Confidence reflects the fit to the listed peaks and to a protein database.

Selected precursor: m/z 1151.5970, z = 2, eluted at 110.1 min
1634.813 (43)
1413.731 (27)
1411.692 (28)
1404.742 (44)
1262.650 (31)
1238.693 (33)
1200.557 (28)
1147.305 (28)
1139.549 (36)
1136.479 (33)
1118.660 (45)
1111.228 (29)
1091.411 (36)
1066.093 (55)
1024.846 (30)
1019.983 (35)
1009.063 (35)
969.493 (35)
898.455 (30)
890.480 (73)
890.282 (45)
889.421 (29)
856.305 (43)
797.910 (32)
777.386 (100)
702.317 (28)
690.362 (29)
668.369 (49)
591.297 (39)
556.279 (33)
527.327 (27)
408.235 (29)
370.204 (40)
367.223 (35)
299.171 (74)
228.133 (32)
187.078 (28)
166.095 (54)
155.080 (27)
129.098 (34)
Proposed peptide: INAINAATEAAC[+57.0215]LVLSVDETVK (99%)
Elemental formula: C98H168N26O35S; Explained intensity: 42%; Cleavages seen: 11 of 21
Marked peaks: b2 (228.133); b3 (299.171); internal AINA (370.204); y5 (591.297); b7 (668.369); y6 (690.362); y7 (777.386); y8 (890.480); b9 (898.455); b10 (969.493); b12 (1200.557); y11 (1262.650); y13 (1404.742); y15 (1634.813)

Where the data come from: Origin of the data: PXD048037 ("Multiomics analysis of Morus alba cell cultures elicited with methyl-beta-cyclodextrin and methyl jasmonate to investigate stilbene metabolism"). The biological material was derived from Morus alba. Experimental condition: material: suspension culture cells; extract: total protein, phenol extraction, tryptic digest; treatment: control (unelicited); time: 72 h. Digestion enzyme: trypsin. Mass spectrometer: 6550 iFunnel Q-TOF LC/MS. Fragmentation method: CID.